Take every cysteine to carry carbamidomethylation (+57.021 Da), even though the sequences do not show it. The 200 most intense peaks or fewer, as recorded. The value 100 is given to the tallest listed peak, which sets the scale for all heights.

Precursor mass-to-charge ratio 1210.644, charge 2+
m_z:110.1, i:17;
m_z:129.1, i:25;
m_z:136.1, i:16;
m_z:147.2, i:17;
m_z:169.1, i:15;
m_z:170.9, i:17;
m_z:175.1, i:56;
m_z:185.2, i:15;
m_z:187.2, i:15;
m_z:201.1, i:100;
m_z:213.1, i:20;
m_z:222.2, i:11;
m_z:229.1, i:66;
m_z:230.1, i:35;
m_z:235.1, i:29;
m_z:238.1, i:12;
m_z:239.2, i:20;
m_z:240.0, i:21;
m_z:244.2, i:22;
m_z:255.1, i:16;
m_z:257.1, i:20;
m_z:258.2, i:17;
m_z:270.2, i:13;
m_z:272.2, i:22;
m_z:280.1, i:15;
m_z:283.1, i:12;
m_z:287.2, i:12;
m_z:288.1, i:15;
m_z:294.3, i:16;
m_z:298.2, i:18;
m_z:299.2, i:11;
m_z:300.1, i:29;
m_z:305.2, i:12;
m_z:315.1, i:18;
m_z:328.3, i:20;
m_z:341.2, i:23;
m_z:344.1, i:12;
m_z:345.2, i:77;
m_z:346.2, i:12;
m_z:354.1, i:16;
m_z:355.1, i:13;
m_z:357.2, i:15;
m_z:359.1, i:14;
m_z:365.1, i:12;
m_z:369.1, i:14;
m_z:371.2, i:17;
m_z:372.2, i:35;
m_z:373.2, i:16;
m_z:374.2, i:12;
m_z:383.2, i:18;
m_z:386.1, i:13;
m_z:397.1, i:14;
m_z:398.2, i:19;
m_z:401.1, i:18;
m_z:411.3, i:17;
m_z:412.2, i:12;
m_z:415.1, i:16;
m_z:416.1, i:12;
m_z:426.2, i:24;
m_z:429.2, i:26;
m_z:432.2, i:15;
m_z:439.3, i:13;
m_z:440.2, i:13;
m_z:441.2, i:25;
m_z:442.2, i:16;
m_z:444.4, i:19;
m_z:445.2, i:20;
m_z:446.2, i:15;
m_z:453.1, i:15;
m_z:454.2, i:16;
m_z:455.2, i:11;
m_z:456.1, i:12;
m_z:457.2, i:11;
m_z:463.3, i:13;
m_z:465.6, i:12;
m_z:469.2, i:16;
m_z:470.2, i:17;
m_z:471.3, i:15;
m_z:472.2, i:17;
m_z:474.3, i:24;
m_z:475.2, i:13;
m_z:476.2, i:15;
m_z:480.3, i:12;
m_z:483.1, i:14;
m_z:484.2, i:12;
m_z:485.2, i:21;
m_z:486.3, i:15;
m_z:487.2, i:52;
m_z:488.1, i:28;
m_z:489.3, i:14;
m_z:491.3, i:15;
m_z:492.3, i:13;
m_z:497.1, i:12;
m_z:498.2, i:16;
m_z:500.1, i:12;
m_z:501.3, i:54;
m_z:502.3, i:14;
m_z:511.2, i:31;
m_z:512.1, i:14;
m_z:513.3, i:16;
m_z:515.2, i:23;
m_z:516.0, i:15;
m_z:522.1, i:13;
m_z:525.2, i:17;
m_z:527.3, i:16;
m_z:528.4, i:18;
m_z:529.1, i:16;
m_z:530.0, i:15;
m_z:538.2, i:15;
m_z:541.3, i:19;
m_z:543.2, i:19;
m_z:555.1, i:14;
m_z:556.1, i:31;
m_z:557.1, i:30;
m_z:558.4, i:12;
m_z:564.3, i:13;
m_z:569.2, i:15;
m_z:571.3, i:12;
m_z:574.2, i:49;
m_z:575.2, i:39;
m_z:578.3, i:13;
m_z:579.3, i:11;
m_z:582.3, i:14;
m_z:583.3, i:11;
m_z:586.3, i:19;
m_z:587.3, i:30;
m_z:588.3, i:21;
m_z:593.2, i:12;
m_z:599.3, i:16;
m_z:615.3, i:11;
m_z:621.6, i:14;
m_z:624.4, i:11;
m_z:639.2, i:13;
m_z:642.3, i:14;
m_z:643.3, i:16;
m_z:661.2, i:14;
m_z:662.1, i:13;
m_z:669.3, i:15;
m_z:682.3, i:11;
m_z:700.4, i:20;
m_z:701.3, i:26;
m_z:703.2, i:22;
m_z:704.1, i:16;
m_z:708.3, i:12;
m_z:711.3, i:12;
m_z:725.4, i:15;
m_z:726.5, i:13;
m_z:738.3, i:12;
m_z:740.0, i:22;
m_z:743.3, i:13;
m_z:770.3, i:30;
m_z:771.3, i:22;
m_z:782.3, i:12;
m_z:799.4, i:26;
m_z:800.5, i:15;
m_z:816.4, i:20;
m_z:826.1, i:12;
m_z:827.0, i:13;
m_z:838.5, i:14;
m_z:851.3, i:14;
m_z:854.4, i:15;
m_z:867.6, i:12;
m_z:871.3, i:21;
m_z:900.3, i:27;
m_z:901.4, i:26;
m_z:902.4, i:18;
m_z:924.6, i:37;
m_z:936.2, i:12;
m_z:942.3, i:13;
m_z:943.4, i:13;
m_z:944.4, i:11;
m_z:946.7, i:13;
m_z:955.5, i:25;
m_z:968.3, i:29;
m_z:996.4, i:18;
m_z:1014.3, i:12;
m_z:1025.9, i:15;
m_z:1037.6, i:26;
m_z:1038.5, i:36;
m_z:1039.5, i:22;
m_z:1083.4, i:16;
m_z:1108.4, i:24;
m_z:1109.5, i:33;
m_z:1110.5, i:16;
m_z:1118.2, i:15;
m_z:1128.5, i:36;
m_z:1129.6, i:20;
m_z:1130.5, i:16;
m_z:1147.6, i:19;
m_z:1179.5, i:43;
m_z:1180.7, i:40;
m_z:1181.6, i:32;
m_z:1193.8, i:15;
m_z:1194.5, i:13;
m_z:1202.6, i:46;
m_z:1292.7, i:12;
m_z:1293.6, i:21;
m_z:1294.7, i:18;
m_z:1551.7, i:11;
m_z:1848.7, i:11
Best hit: KQDDSPVTAADIAAHTVILEGLR
How sure: near certain, 99%
Molecular formula: C104H174N30O36 | Theoretical neutral mass: 2419.2707 Da | Intensity explained: 24% | Bonds covered: 14 of 22 | Order taken from the database: K1-Q2, P6-V7, T8-D11, H15-T16, G21-L22
Labelled peaks: 175.1 = y1 | 345.2 = y3 | 474.3 = y4 | 587.3 = y5 | 700.4 = y6 | 799.4 = y7 | 1037.6 = y9 | 1179.5 = y11 | 1292.7 = y12 | 826.1 = y16^2+ | 257.1 = b2 | 372.2 = b3 | 487.2 = b4 | 574.2 = b5 | 770.3 = b7 | 1128.5 = b11 | 1038.5 = b20^2+ | 239.2 = b2-18 | 240.0 = b2-17 | 354.1 = b3-18 | 469.2 = b4-18 | 470.2 = b4-17 | 556.1 = b5-18 | 854.4 = b8-17 | 996.4 = b10-17 | 229.1 = a2 | 344.1 = a3 | 643.3 = a6 | 110.1 = imm(H) | 800.5 = y7 isotope | 1129.6 = b11 isotope | 1180.7 = y11 isotope

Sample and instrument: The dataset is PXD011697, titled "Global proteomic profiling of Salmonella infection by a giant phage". organism=Salmonella phage SPN3US. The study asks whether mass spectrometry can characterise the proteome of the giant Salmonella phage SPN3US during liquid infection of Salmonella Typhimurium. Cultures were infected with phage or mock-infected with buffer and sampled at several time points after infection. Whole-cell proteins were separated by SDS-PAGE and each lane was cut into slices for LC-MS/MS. Experimental condition: material: cells; medium: M9CA medium with glucose. For digestion, trypsin was used. Instrument for these spectra: Orbitrap Fusion Lumos. The fragment scans are low resolution (about ±0.5 m/z).